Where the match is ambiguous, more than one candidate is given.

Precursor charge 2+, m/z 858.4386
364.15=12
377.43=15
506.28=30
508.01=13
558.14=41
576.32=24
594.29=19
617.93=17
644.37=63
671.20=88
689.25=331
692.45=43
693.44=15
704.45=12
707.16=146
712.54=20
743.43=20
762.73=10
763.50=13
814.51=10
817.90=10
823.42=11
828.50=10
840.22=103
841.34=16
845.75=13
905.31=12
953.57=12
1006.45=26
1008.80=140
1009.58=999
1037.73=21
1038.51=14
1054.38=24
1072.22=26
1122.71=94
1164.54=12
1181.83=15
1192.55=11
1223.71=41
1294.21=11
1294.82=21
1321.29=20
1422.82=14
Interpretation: EYEATIPTLWETTR(+6)
Conf.: 0.90
Modifications: a heavy SILAC label on R14; Molecular formula: C71[13C]6H116N18O26; Calculated monoisotopic mass: 1714.8509 Da; Matched intensity: 63%; Taxon: Saccharomyces cerevisiae
Fragment assignments:
mz,ion
576.32,b5-H2O+
689.25,b6-H2O+
707.16,b6+
1009.58,y8+
1122.71,y9+
1223.71,y10+
1294.82,y11+

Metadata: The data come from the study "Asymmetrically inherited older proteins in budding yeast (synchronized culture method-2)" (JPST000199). Sample origin: Saccharomyces cerevisiae. Protease used: trypsin. The peptides were measured on LTQ Orbitrap. The fragment scans are low resolution (about ±0.5 m/z).